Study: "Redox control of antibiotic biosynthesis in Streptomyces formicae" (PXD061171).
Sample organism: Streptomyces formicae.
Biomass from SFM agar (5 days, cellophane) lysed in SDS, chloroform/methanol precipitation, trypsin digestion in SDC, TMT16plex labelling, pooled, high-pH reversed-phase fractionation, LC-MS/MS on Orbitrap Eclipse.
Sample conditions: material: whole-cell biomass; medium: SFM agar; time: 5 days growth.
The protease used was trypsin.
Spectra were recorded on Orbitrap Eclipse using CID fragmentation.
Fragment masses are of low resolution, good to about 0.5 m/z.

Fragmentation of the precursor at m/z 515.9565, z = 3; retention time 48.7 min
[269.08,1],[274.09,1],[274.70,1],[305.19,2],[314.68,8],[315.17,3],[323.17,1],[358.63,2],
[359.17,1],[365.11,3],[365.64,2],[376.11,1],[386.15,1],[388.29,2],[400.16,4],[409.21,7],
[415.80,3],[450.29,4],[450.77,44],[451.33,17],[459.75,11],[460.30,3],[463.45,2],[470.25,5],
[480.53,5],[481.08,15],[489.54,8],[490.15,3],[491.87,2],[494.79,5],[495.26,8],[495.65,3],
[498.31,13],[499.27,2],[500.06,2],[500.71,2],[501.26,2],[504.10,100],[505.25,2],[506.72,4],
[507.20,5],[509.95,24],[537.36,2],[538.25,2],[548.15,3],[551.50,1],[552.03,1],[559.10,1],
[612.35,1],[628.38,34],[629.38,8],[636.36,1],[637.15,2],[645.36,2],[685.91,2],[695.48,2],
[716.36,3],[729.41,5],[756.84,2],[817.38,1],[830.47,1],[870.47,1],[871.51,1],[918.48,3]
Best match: [TMTpro]-APGDATTPTGVVR
Certainty: 0.99
Lower-ranked matches: nothing close
Modifications: a TMTpro tag on the N-terminus | Calculated mass: 1544.8483 Da | Precursor mass error: -0.4 ppm | Explained intensity: 40% | Cleavages seen: 4 of 12 | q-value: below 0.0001 | Protein match: Putative large secreted protein (KY5_1825, A0A291Q5T2) | Residues: 419-431 | Precursor neutral mass: 1544.848 Da
Marked peaks: {"y6++": 314.68, "b6++": 409.21, "y8++": 415.80, "b7-H2O++": 450.77, "y9++": 451.33, "b7++": 459.75, "precursor-H2O+++": 509.95, "y6": 628.38, "y6 iso1": 629.38, "b5": 716.36, "y7": 729.41, "b7": 918.48}